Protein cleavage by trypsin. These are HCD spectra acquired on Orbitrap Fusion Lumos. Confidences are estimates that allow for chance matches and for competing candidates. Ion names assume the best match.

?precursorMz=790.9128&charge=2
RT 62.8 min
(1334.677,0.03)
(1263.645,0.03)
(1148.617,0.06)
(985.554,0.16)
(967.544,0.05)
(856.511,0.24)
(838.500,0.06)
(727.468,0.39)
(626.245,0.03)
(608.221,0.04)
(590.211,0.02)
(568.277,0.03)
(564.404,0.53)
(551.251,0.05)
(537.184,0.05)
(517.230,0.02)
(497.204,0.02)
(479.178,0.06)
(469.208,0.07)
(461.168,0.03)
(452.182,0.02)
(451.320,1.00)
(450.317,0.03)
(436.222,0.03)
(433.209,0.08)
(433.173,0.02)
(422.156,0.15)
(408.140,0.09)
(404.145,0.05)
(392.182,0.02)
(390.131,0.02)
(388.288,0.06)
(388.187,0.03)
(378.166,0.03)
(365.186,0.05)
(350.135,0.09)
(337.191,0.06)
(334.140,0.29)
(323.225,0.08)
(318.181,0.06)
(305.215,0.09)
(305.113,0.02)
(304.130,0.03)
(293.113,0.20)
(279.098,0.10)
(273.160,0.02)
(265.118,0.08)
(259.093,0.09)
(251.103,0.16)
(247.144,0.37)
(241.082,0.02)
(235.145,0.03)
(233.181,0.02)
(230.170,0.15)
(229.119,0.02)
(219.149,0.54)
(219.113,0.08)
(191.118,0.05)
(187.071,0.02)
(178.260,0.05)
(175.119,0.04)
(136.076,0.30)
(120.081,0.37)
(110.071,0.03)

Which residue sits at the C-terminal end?
Residue: lysine (K).

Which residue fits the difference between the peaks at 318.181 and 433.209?
The match is aspartate (D): gap 115.028, residue mass 115.027.

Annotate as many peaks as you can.
451.320	y1+ +K[+304.2071]
564.404	y2+ +I
727.468	y3+ +Y
856.511	y4+ +E
985.554	y5+ +E
1148.617	y6+ +Y
1263.645	y7+ +D
1334.677	y8+ +A
247.144	b2+ +VF
318.181	b3+ +A
433.209	b4+ +D
838.500	y4-H2O+
967.544	y5-H2O+
219.149	a2+
187.071	AD internal
191.118	FA-CO internal
219.113	FA internal
241.082	EE-H2O internal
251.103	DY-CO internal
259.093	EE internal
265.118	YE-CO internal
279.098	DY internal
293.113	YE internal
334.140	FAD internal
350.135	ADY internal
390.131	DYE-H2O internal
404.145	YEE-H2O internal
408.140	DYE internal
422.156	YEE internal
479.178	ADYE internal
497.204	FADY internal
537.184	DYEE internal
120.081	F immonium
136.076	Y immonium
305.215	intact tag

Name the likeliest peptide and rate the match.
- VFADYEEYIK[+304.2071] (very strong)

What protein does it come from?
Glycogen phosphorylase, muscle form (Pygm, Q9WUB3), residues 774 to 783.

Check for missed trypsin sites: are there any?
Count: 0.